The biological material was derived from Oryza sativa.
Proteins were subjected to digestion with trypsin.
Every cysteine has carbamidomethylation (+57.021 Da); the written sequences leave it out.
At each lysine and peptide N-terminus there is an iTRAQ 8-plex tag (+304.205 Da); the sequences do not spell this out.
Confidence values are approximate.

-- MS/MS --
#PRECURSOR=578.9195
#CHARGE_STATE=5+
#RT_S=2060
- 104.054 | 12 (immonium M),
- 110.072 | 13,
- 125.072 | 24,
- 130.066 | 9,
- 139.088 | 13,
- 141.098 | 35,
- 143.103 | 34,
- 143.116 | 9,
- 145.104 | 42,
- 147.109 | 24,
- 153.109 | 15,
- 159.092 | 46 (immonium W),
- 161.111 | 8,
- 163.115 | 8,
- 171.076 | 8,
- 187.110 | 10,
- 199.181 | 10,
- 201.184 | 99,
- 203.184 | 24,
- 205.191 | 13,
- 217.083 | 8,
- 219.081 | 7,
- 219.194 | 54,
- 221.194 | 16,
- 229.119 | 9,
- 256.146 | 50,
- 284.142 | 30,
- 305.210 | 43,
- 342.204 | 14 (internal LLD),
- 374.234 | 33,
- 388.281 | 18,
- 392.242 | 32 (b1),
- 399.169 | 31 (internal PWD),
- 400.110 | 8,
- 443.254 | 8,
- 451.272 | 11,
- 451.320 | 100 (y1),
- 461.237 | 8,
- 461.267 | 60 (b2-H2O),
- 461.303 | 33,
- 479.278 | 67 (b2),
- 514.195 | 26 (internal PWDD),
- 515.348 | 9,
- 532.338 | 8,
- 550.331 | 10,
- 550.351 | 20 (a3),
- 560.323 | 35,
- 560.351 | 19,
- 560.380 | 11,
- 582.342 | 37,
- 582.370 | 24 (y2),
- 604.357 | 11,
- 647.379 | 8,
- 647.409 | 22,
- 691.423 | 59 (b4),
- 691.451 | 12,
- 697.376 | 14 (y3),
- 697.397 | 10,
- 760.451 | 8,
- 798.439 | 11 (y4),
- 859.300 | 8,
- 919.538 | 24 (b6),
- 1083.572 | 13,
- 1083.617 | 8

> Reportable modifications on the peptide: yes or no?
No.

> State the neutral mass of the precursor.
Using (m/z − 1.00728) × 5, the mass is 2889.561 Da.

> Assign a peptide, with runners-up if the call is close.
SSVLLDVKPWDDETDMK, probability 99%

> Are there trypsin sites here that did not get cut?
No.

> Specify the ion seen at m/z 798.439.
It is y4 at m/z 798.439: the last 4 residues (TDMK), charge 1+.

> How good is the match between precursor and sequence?
theoretical_mz=578.9185; error=+1.7 ppm.